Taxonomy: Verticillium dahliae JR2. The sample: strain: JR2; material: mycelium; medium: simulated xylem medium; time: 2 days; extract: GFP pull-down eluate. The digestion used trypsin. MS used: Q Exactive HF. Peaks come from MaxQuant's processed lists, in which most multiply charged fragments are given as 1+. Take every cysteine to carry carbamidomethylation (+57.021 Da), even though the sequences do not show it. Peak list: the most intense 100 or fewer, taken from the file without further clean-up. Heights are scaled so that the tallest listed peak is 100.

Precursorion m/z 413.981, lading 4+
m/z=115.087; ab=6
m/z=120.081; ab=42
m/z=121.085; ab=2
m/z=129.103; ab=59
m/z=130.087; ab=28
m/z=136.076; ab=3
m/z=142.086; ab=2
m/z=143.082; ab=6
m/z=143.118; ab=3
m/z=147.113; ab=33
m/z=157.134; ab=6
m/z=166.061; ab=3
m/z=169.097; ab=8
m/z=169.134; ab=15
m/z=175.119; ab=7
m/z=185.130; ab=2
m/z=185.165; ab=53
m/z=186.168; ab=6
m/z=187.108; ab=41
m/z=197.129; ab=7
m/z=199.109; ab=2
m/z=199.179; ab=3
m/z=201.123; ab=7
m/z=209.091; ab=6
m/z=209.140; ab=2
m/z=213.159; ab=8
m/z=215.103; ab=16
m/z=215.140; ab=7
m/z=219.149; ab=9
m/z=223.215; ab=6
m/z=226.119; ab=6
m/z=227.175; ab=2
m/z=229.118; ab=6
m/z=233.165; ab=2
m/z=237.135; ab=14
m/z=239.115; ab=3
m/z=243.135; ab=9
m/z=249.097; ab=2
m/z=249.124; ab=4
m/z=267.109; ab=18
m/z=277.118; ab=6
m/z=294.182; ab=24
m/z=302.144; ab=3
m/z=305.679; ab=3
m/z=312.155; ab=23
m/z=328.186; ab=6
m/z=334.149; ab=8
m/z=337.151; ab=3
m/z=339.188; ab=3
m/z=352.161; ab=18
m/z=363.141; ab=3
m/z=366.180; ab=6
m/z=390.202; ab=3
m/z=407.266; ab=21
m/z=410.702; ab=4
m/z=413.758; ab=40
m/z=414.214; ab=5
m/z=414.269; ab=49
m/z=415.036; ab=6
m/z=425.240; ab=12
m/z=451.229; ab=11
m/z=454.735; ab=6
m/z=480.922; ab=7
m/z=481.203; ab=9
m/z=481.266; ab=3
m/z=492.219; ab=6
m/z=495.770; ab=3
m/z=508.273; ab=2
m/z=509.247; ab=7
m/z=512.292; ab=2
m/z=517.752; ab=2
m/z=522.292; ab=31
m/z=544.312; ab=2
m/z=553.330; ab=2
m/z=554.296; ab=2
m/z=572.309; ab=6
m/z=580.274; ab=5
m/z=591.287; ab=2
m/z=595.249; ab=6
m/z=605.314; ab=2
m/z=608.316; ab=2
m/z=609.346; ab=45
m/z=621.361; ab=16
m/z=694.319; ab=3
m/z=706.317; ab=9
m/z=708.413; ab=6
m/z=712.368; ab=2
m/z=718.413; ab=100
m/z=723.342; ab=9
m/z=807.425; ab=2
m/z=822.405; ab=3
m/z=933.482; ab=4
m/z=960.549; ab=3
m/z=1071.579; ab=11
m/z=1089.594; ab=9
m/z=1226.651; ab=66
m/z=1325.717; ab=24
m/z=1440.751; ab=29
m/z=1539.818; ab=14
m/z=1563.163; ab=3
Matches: {"LVDVHENKPVDLFK": "99%"}
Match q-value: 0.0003; Neutral mass: 1651.895 Da; Specificity: one end was not made by the enzyme
Interpreted peaks: 718.41 y6, 1226.65 y10, 129.10 y1-H2O, 185.17 a2, 120.08 imm. F, 187.11 int(VD-CO), 147.11 y1, 522.29 y4, 1440.75 y12, 130.09 y1-NH3, 1325.72 y11, 294.18 y2, 312.16 int(PVD), 407.27 y3, 267.11 int(HE), 352.16 int(DVH), 215.10 int(VD), 621.36 y5, 169.13 int(PV-CO), 237.14 int(VH), 1539.82 y13, 425.24 int(PVDL), 451.23 int(VDVH), 1071.58 y9-H2O, 1089.59 y9, 481.20 int(DVHE), 213.16 b2, 201.12 int(DL-CO), 480.92 y12^3+, 197.13 int(PV), 509.25 int(HENK), 328.19 b3, 366.18 int(VHE), 229.12 int(DL), 186.17 a2 13C, 572.31 int(PVDLF), 960.55 y8, 239.12 int(HE-CO), 121.09 imm. F 13C, 249.10 int(HE-H2O), 712.37 y12-NH3^2+, 605.31 y10-NH3^2+, 209.14 int(VH-CO)